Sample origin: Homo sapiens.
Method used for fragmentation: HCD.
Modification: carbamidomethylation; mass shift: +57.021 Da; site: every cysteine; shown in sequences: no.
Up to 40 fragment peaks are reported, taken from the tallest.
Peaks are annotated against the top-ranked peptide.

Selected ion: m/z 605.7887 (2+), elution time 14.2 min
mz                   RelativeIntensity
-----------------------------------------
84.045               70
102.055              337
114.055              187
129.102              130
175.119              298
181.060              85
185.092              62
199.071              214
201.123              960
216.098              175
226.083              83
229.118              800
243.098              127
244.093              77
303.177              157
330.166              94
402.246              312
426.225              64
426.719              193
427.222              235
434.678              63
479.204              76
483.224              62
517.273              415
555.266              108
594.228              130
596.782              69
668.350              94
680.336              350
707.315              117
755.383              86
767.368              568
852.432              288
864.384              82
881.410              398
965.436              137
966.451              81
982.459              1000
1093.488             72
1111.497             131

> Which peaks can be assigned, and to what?
175.119 y1, 303.177 y2, 402.246 y3, 517.273 y4, 680.336 y5, 767.368 y6, 881.410 y7, 982.459 y8, 1111.497 y9, 229.118 b2, 330.166 b3, 864.384 y7-NH3, 965.436 y8-NH3, 483.224 y8-NH3++, 1093.488 y9-H2O, 201.123 a2, 596.782 prec-H2O++, 216.098 internal TN, 84.045 immonium E-H2O, 102.055 immonium E

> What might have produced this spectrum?
VETNSYDVQR [confident, 99%]

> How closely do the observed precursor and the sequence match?
That is an error of +0.2 ppm, since the calculated m/z is 605.7886.